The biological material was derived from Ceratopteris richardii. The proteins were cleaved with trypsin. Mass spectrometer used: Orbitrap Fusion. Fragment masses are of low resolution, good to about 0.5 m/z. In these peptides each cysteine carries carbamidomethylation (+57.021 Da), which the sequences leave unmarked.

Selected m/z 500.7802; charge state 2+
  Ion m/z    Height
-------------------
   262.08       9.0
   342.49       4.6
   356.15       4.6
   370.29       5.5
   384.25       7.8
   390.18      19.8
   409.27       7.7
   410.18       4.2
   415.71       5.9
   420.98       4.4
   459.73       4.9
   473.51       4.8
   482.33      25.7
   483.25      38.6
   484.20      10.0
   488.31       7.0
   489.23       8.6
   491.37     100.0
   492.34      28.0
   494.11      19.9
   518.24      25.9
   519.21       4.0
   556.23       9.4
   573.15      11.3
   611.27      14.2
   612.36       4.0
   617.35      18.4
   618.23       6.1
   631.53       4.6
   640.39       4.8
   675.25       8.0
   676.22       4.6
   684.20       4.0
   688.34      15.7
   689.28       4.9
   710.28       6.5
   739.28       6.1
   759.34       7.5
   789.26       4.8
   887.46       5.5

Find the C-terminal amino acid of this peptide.
Arginine, written R.

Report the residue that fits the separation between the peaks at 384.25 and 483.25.
Between the peaks lies a gap of 99.00, matching valine (V), for which the residue mass is 99.07.

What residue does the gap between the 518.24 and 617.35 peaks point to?
Measured gap 99.11 versus residue mass 99.07: a match to valine (V).

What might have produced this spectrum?
- IGAAAVQGTGR, probability 0.99

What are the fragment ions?
a5+ at 356.15, b5+ at 384.25, y4+ at 390.18, y9++ at 415.71, b6+ at 483.25, b6+ M+1 at 484.20, precursor-H2O++ at 491.37, y5+ at 518.24, y5+ M+1 at 519.21, b7+ at 611.27, b7+ M+1 at 612.36, y6+ at 617.35, y6+ M+1 at 618.23, a8+ at 640.39, y7+ at 688.34, y7+ M+1 at 689.28, y8+ at 759.34, y10+ at 887.46

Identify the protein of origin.
protein-serine/threonine phosphatase (KP509_12G034500, A0A8T2TR18), residues 102 to 112.

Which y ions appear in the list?
y4, y5, y6, y7, y8, y9 and y10.